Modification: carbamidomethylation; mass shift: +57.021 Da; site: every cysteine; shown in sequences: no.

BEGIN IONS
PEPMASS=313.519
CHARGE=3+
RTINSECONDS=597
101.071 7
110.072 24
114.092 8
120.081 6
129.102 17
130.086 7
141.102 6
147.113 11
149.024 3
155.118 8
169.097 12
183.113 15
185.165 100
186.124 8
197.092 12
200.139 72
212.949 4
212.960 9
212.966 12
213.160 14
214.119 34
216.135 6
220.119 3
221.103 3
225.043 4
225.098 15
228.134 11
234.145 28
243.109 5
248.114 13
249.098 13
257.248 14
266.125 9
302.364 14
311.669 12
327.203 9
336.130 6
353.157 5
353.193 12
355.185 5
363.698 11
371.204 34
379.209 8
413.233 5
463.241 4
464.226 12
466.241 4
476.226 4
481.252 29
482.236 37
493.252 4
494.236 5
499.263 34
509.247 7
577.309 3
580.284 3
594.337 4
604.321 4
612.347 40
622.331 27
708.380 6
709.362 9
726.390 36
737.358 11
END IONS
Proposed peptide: LVNIQHSK 0.99
Modifications: none | Molecular formula: C41H71N13O12 | Protein match: Large ribosomal subunit protein uL6 (rplF, Q5ZYM8) | Observed mass: 937.535 Da
Annotated peaks:
mz,ion
101.071,imm(Q)
110.072,imm(H)
129.102,y1-H2O
130.086,y1-NH3
147.113,y1
185.165,a2
186.124,internal VN-CO
200.139,internal NI-CO
213.160,b2
214.119,internal VN
216.135,y2-H2O
225.098,internal HS
228.134,internal NI
234.145,y2
266.125,internal QH
327.203,b3
353.157,internal QHS
353.193,y3-H2O
355.185,y6-NH3^2+
363.698,y6^2+
371.204,y3
379.209,internal IQH
413.233,y7^2+
466.241,internal IQHS
481.252,y4-H2O
482.236,y4-NH3
493.252,internal NIQH
499.263,y4
594.337,y5-H2O
612.347,y5
708.380,y6-H2O
709.362,y6-NH3
726.390,y6

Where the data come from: Biological source: Legionella pneumophila. Protease used: trypsin. Instrument: Q Exactive; fragmentation: HCD.